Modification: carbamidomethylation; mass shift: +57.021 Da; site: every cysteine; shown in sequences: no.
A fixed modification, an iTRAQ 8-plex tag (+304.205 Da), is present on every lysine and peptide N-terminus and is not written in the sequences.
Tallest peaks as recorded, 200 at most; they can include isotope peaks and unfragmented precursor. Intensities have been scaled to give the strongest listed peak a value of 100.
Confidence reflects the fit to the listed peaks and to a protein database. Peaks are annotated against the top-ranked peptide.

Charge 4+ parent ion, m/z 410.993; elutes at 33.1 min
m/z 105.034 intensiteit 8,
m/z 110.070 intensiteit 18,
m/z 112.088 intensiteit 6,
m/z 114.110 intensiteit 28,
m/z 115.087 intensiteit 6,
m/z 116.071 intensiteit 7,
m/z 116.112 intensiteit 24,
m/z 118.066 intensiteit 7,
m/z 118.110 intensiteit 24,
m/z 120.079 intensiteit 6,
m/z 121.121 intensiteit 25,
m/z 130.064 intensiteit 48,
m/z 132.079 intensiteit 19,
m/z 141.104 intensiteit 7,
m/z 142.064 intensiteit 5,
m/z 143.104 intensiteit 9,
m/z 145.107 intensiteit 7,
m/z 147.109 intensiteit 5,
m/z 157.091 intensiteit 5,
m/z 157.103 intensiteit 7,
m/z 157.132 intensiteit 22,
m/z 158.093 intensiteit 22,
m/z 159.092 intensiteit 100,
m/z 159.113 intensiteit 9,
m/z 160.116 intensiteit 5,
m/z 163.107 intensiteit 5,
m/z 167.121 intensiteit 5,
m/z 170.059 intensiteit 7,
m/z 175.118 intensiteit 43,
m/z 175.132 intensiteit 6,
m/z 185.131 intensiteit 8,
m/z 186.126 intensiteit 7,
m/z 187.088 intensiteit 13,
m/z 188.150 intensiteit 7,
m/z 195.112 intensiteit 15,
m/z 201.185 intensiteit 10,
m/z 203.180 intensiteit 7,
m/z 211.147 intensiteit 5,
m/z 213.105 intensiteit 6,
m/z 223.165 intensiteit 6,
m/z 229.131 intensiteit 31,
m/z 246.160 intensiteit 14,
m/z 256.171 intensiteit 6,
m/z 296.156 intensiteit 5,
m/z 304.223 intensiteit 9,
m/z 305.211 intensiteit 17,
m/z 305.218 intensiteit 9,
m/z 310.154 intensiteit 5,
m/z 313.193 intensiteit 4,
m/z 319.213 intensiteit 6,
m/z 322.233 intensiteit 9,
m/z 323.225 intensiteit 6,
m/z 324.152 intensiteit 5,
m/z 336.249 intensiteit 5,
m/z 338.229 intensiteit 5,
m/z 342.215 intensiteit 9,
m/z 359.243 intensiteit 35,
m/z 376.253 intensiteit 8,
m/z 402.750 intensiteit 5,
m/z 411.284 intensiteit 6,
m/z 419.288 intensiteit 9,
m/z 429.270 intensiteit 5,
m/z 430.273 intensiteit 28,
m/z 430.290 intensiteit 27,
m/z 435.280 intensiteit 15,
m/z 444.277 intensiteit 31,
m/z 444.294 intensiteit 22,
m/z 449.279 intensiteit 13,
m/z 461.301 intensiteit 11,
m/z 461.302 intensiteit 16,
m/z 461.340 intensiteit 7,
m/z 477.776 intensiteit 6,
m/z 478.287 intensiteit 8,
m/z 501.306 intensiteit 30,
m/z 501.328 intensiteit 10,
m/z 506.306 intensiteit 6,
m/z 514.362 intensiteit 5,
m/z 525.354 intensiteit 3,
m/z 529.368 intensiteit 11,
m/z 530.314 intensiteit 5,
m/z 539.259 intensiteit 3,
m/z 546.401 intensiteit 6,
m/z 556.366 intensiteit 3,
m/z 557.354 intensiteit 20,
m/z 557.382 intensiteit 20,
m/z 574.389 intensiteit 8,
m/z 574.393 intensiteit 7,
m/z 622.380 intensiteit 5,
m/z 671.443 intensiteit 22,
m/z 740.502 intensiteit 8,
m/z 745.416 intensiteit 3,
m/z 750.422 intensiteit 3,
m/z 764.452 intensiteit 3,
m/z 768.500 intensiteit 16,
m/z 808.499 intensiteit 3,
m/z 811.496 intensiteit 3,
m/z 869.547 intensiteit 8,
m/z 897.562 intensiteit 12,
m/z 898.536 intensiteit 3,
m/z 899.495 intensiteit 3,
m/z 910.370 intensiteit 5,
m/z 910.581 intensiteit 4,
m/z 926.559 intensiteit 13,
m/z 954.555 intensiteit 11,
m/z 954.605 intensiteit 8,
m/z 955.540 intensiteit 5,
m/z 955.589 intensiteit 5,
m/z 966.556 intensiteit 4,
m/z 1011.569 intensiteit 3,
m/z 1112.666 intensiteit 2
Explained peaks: 175.118 y1, 246.160 y2, 359.243 y3, 430.273 y4, 501.306 y5, 461.302 b1, 574.393 b2, 671.443 b3, 768.500 b4, 897.562 b5, 449.279 b5^2+, 954.555 b6, 477.776 b6^2+, 158.093 y1-NH3, 229.131 y2-NH3, 342.215 y3-NH3, 557.382 b2-NH3, 546.401 a2, 740.502 a4, 869.547 a5, 926.559 a6, 324.152 internal PPE, 159.092 imm(W), 305.211 whole tag, 114.110 reporter, 116.112 reporter, 118.110 reporter, 121.121 reporter
Peptide candidates:
  RIPPEGWAALAR - 99%
Modifications: only the fixed ones; Chemical formula: C68[13C]7H121N22[15N]O18; Monoisotopic mass: 1639.9465 Da; Share of listed intensity explained: 47%; Bonds covered: 11 of 11; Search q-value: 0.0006; Protein's organism: Felis catus; Observed mass: 1639.943 Da

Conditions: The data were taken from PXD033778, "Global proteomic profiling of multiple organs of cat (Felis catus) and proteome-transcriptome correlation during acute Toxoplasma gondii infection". The sample under study is from Felis catus. Cleaved with trypsin. The instrument in this experiment was TripleTOF 5600.